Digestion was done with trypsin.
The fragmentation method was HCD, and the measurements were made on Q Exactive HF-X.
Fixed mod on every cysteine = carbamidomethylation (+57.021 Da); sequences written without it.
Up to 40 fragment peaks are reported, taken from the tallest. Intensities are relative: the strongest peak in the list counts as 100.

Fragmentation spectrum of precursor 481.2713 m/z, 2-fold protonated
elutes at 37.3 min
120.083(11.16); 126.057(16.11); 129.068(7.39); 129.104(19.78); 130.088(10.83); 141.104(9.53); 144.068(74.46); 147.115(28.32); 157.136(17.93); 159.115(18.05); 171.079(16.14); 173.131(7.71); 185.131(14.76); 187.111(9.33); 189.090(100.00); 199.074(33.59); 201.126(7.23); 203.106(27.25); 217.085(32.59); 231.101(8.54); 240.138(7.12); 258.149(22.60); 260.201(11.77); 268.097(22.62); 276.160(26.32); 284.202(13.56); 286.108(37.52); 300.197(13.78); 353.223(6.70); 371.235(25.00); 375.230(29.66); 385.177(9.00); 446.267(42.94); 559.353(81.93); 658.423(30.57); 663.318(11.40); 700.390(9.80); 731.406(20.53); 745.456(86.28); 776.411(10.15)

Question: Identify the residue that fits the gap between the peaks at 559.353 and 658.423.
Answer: Here the gap is 99.070, a match for valine (V) with its residue mass of 99.068.

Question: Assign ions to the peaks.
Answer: 147.115 y1, 276.160 y2, 375.230 y3, 446.267 y4, 559.353 y5, 658.423 y6, 745.456 y7, 217.085 b2, 129.104 y1-H2O, 130.088 y1-NH3, 258.149 y2-H2O, 199.074 b2-H2O, 286.108 b3-H2O, 385.177 b4-H2O, 189.090 a2, 157.136 int LA-CO, 159.115 int SV-CO, 185.131 int LA, 187.111 int SV, 284.202 int VLA, 300.197 int SVL, 371.235 int SVLA

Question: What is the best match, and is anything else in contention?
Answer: DTSVLAVEK, probability 99%